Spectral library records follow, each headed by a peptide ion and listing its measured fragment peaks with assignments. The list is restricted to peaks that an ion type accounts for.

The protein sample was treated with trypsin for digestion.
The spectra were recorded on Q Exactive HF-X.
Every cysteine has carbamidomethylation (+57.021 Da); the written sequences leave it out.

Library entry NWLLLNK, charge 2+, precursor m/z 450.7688
129.102	73	y1-18
130.086	12	y1-17
147.113	18	y1
159.092	46	immonium W
199.181	11	int LL-28
227.175	26	int LL
244.129	18	y2-17
261.156	73	y2
273.135	100	a2
284.103	13	b2-17
301.129	18	b2
374.240	42	y3
414.213	13	b3
487.324	58	y4
600.408	98	y5
Match confidence: almost certain, 99%